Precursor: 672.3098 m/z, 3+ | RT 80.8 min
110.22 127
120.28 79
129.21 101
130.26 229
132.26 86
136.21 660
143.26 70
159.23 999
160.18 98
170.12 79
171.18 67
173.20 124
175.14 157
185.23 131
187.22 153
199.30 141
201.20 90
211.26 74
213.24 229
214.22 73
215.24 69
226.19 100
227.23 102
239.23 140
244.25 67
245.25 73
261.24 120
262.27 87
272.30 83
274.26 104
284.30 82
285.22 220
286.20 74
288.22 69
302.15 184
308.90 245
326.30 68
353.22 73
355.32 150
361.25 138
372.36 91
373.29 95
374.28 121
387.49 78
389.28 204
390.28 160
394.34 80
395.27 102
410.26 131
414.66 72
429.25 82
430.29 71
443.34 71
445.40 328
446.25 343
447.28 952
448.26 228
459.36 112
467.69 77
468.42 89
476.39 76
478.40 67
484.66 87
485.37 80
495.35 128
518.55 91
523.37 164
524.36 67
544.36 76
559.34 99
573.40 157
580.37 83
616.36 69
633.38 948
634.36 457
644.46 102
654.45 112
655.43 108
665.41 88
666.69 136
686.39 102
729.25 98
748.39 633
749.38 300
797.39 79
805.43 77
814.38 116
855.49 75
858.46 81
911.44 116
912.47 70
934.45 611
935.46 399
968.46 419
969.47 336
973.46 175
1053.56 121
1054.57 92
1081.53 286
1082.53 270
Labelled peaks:
m/z 175.14: y1 +R
m/z 390.28: y3 +QS
m/z 447.28: y4 +G
m/z 633.38: y5 +W
m/z 748.39: y6 +D
m/z 934.45: y7 +W
m/z 467.69: y7++
m/z 226.19: b2 +[Gln->pyro-Glu]-QN
m/z 389.28: b3 +Y
m/z 446.25: b4 +G
m/z 559.34: b5 +L
m/z 797.39: b7 +TH
m/z 911.44: b8 +N
m/z 968.46: b9 +G
m/z 1081.53: b10 +I
m/z 244.25: y2-H2O
m/z 245.25: y2-NH3
m/z 616.36: y5-NH3
m/z 361.25: a3
m/z 429.25: y4-H2O or b4-NH3
m/z 666.69: p-H2O+++
m/z 110.22: imm. H
m/z 136.21: imm. Y
m/z 159.23: imm. W
m/z 448.26: y4 iso1
m/z 749.38: y6 iso1
m/z 912.47: b8 iso1
m/z 935.46: y7 iso1
Proposed sequence: [Gln->pyro-Glu]-QNYGLTHNGIWDWGQSR
Confidence in the match: 99%
PTMs: cyclisation to pyroglutamate on the N-terminus
Chemical formula: C90H123N27O27
Calculated monoisotopic mass: 2013.9082 Da
Error: -0.3 ppm
Share of listed intensity explained: 50%
Bond coverage: 13 of 16
Observed mass: 2013.908 Da
Order not shown by the fragments: Q1-N2, T6-H7, Q15-S16

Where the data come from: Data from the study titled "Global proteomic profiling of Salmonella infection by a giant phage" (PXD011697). Conditions of this sample: organism: Salmonella enterica serovar Typhimurium; material: cells; medium: M9CA medium with glucose. Digest: trypsin. Recorded on Orbitrap Fusion Lumos. Fragment m/z values are accurate only to about 0.5.